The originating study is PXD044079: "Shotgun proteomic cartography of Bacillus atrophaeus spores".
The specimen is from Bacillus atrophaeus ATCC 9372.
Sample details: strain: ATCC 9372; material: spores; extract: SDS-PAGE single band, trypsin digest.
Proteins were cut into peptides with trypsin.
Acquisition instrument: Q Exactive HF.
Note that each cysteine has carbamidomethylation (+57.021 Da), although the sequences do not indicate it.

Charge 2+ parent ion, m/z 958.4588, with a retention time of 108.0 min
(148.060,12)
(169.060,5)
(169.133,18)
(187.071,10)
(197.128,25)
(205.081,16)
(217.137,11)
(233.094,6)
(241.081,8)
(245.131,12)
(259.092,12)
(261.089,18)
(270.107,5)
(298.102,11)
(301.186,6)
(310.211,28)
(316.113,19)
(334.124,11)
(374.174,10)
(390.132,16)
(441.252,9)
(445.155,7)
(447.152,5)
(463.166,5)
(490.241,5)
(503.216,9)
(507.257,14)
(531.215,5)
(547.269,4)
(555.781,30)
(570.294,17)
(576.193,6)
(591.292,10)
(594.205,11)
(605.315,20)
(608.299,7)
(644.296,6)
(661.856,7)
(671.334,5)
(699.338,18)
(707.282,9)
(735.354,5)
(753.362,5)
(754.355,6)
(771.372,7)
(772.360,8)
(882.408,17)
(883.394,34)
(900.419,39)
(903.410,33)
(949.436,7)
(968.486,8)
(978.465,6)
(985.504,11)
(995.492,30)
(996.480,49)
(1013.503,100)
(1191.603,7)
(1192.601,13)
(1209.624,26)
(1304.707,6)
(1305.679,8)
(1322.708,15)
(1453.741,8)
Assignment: QLQHTYEIPVLMEEGE
Assignment confidence: 99%
Modified residues: none
Monoisotopic mass: 1914.9033 Da
Precursor mass error: -0.1 ppm
Intensity explained: 91%
Backbone bonds with an ion: 10 of 15
Protein: Oligopeptide ABC transporter ATP-binding protein (BATR1942_03365, A0ABM5LUV5)
Protein's organism: Bacillus atrophaeus
Observed mass: 1914.903 Da
Residues the ladder does not order: Q1-Y6
Explained peaks:
y1	148.060
y2	205.081
y3	334.124
y4	463.166
y5	594.205
y8	903.410
b6	771.372
b7	900.419
b8	1013.503
b8 2+	507.257
b9 2+	555.781
b10	1209.624
b10 2+	605.315
b11	1322.708
b11 2+	661.856
b12	1453.741
y2-H2O	187.071
y3-H2O	316.113
y4-H2O	445.155
y5-H2O	576.193
b4-NH3	490.241
b5-NH3	591.292
b6-H2O	753.362
b6-NH3	754.355
b7-H2O	882.408
b7-NH3	883.394
b8-H2O	995.492
b8-NH3	996.480
b9-NH3 2+	547.269
b10-H2O	1191.603
b10-NH3	1192.601
b11-H2O	1304.707
b11-NH3	1305.679
a8	985.504
int PV-CO	169.133
int PV	197.128
int LM-CO	217.137
int ME-CO	233.094
int EE-H2O	241.081
int LM	245.131
int EE	259.092
int ME	261.089
int IPV	310.211
int LME	374.174
int MEE	390.132
int PVLM	441.252
int MEEG	447.152
int LMEE	503.216
int HTYE	531.215
int PVLME	570.294
int PVLMEE	699.338